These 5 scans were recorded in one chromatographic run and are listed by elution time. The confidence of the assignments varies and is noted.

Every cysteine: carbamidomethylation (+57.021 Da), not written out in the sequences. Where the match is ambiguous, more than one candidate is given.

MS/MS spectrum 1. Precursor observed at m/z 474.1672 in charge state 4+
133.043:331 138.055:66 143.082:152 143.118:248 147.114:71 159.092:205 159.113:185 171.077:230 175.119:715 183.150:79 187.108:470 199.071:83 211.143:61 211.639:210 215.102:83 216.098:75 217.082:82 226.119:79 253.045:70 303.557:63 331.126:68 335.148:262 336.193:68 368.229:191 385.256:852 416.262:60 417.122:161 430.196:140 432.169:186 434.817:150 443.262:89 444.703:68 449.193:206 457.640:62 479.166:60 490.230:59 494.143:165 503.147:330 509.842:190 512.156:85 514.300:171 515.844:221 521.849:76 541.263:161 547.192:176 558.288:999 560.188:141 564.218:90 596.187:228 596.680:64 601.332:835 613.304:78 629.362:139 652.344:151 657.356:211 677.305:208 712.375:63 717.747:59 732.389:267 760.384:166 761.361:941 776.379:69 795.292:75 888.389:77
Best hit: NTDEDKWGDACDNCR plus a calcium ion in place of two protons (+37.947 Da), site not determined (probable, 90%)
Organism: Homo sapiens
Labelled peaks: [(133.043, "Imm-C(cam)"), (159.092, "Imm-W"), (175.119, "y1"), (199.071, "b2-NH3"), (216.098, "b2"), (331.126, "b3"), (335.148, "y2"), (432.169, "y3-NH3"), (449.193, "y3"), (494.143, "y8-H2O(2+)"), (503.147, "y8(2+)"), (521.849, "y12(3+)"), (547.192, "y4-NH3"), (560.188, "y13(3+)"), (564.218, "y4"), (596.187, "y9(2+)"), (717.747, "y11(2+)"), (795.292, "y6")]

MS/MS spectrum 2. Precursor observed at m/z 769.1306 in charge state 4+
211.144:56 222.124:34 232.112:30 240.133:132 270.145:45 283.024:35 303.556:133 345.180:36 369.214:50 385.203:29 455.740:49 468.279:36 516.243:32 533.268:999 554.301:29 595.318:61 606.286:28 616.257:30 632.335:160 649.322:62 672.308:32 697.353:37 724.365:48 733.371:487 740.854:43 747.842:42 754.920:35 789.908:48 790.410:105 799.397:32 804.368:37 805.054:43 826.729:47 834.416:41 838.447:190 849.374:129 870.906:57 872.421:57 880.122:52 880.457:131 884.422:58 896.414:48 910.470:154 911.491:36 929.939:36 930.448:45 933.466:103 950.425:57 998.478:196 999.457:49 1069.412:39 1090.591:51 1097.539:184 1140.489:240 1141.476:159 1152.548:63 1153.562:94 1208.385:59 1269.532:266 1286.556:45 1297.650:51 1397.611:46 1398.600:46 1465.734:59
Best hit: LSSGIHGDEEDEKPLPATVVNDHVPSSSR as its M+1 isotope (confident, 99%)
Calculated mass: 3071.4796 Da
Backbone bonds with an ion: 17 of 28
Organism: Homo sapiens
Labelled peaks: [(211.144, "internal PL"), (270.145, "b3-H2O"), (345.180, "b4"), (369.214, "internal PATV"), (385.203, "y7(2+)"), (468.279, "internal EKPL"), (516.243, "y5-NH3"), (533.268, "y5"), (595.318, "b6"), (632.335, "y6"), (649.322, "y12(2+)"), (724.365, "y14-H2O(2+)"), (733.371, "y14(2+)"), (747.842, "b14(2+)"), (789.908, "y15(2+)"), (790.410, "y15(2+) M+1"), (804.368, "b15(2+)"), (826.729, "y23(3+)"), (838.447, "y16(2+)"), (872.421, "y24(3+)"), (884.422, "y8"), (896.414, "b9"), (929.939, "b18-H2O(2+)"), (930.448, "b18-NH3(2+)"), (998.478, "y9"), (1097.539, "y10"), (1140.489, "b11"), (1152.548, "b22(2+)"), (1153.562, "y21(2+)"), (1269.532, "b12"), (1297.650, "y12"), (1397.611, "b13"), (1465.734, "y14")]

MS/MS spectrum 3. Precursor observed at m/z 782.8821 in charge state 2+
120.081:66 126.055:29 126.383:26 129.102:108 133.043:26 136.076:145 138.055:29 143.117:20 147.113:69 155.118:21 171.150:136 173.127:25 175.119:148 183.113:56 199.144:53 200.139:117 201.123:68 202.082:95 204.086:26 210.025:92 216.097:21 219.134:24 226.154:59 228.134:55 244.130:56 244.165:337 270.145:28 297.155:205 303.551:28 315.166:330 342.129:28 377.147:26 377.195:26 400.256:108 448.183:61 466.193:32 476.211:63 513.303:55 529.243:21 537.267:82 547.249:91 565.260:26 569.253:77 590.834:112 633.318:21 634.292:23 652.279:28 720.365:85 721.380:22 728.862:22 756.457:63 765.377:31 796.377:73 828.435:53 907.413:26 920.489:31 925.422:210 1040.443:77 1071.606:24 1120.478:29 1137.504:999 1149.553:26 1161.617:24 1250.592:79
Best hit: VSQTDNSITLEW[+15.9949]R (probable, 90%)
Calculated mass: 1563.7529 Da
Backbone bonds with an ion: 6 of 12
Organism: Homo sapiens
Labelled peaks: [(175.119, "y1"), (297.155, "b3-H2O"), (315.166, "b3"), (377.195, "y2"), (720.365, "y5"), (920.489, "y7"), (1149.553, "y9"), (1250.592, "y10")]

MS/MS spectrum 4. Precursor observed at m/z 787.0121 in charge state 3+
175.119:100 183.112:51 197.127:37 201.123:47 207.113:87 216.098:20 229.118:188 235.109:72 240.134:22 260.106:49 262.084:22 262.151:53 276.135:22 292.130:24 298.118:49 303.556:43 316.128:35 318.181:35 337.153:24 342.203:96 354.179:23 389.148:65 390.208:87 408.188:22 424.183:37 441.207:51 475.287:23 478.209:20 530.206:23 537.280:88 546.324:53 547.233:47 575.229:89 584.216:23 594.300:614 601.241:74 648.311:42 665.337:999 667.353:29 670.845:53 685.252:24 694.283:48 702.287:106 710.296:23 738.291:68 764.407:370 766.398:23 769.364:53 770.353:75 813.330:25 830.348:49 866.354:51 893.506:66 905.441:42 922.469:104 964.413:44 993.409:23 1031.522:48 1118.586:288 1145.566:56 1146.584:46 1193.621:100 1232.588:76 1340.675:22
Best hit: AGMEWYQTCSNN[-17.0265]GLVAGFQSR (possible, 55%); alternatively AGMEWYQTCSN[-17.0265]NGLVAGFQSR (unlikely, 15%)
Localization is not certain.
Labelled peaks (first sequence): [(175.119, "y1"), (216.098, "internal QS"), (260.106, "b3"), (262.084, "internal TC"), (262.151, "y2"), (276.135, "internal FQ"), (292.130, "internal YQ"), (298.118, "internal EW-H2O"), (316.128, "internal EW"), (389.148, "b4"), (390.208, "y3"), (478.209, "internal WYQ"), (537.280, "y4"), (547.233, "a5"), (575.229, "b5"), (594.300, "y5"), (648.311, "y6-NH3"), (665.337, "y6"), (710.296, "a6"), (738.291, "b6"), (764.407, "y7"), (866.354, "b7"), (1031.522, "y10"), (1145.566, "y11"), (1232.588, "y12")]

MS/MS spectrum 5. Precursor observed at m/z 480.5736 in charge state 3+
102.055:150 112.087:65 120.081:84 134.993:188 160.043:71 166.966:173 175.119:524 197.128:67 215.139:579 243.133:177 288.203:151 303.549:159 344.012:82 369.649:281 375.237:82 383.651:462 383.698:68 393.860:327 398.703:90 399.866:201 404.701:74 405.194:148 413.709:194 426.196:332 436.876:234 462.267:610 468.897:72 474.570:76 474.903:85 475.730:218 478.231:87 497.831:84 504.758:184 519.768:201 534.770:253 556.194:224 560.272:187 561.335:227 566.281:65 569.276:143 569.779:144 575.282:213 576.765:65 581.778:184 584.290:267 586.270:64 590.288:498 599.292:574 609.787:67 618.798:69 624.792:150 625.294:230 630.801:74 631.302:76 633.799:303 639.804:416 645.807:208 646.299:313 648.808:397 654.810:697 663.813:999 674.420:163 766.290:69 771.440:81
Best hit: LEELENLVSSLR + a calcium ion in place of two protons (+37.947 Da) (site open) (probable, 90%)
Organism: Homo sapiens
Labelled peaks: [(102.055, "Imm-E"), (112.087, "Imm-R-NH3"), (175.119, "y1"), (215.139, "a2"), (243.133, "b2"), (288.203, "y2"), (375.237, "y3"), (399.866, "y10(3+)"), (462.267, "y4"), (474.570, "precursor-H2O(3+)"), (474.903, "precursor-NH3(3+)"), (478.231, "y8(2+)"), (534.770, "y9(2+)"), (561.335, "y5"), (590.288, "y10-H2O(2+)"), (599.292, "y10(2+)"), (654.810, "y11-H2O(2+)"), (663.813, "y11(2+)"), (674.420, "y6"), (766.290, "b6"), (771.440, "y7-NH3")]

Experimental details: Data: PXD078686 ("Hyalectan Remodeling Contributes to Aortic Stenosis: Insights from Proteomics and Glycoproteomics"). The biological source of the sample is Homo sapiens. Human aortic valve leaflets from heart transplant donors (controls) and from patients with calcific aortic valve disease, the latter split into noncalcified and calcified regions, were profiled by extracellular matrix proteomics to study hyalectan remodelling. This dataset holds the guanidine hydrochloride (core matrisome) extracts. Experimental condition: material: aortic valve leaflet; extract: 4 M guanidine hydrochloride extract (core matrisome), deglycosylated. Proteolysis: trypsin. The peptide ions were fragmented by HCD; the mass spectrometer was Q Exactive HF.